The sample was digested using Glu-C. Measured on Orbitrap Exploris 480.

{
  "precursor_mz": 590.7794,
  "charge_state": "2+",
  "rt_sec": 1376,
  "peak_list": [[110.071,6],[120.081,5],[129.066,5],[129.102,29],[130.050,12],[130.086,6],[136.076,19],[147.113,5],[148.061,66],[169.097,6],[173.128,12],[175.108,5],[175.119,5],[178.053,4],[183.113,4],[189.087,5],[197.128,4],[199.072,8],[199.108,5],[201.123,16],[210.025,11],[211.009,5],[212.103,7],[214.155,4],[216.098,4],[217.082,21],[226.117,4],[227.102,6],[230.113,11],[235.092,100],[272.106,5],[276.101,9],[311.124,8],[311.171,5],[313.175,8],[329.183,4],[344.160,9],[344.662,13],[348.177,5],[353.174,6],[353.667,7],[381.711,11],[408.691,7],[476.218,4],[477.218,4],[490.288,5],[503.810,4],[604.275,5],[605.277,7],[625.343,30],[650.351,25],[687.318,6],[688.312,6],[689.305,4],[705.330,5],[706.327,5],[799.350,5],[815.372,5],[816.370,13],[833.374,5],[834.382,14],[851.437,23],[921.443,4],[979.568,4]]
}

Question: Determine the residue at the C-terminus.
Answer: Glutamate, i.e. E.

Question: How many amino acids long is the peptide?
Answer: Residues: 10.

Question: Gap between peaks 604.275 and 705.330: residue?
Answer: The observed gap, 101.055, agrees with the residue mass of threonine (T), 101.048.

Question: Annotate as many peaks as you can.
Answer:
y1 +E 148.061
y2 +S 235.092
y3 +I 348.177
b2 +LS 201.123
b3 +Q 329.183
b4 +M[Oxidation] 476.218
b5 +Q 604.275
b6 +T 705.330
b7 +Q 833.374
y1-H2O 130.050
y2-H2O 217.082
y6-NH3 688.312
b2-H2O 183.113
b3-H2O 311.171
b6-H2O 687.318
b7-H2O 815.372
a2 173.128
internal QT-H2O 212.103
internal SQ 216.098
internal QT 230.113
internal QM[Oxidation] 276.101

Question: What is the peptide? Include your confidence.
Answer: LSQM[Oxidation]QTQISE - very strong, 99%

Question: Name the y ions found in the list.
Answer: y1, y2 and y3.

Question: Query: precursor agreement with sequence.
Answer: m/z (calc) = 590.7794; error = +0.1 ppm.

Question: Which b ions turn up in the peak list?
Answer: b2, b3, b4, b5, b6 and b7.

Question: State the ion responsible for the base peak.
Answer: m/z: 235.092 | Ion: y2 | Description: the last 2 residues (SE), charge 1+